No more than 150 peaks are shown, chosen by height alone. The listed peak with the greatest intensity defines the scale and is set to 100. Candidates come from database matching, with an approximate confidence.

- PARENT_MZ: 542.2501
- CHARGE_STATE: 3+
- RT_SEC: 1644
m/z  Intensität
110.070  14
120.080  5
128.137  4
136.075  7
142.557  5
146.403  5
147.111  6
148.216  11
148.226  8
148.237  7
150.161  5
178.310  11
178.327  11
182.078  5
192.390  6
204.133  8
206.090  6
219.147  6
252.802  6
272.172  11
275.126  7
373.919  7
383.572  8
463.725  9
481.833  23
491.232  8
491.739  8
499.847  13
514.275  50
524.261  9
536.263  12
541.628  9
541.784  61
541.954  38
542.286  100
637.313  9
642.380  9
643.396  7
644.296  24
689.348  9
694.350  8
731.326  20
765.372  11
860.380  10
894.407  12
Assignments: 272.172 (y2 +PR); 644.296 (y6); 731.326 (y7 +S); 860.380 (y8 +E); 536.263 (b4); 637.313 (b5 +T); 765.372 (b6 +Q); 894.407 (b7 +E); 491.232 (b8++ +S); 120.080 (imm(F))
Proposed sequence: TRFMTQESGADEPR - highly likely, 90%
Monoisotopic mass: 1623.7311 Da
Precursor mass error: -1.6 ppm
Share of listed intensity explained: 19%

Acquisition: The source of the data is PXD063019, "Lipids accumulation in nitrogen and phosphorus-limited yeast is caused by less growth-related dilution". The study covers Yarrowia lipolytica and Rhodotorula toruloides. The sample: strain: IFO0880; material: cells; method: label-free data-dependent acquisition, Orbitrap Fusion Lumos. Enzyme used for proteolysis: trypsin. The fragmentation method was HCD.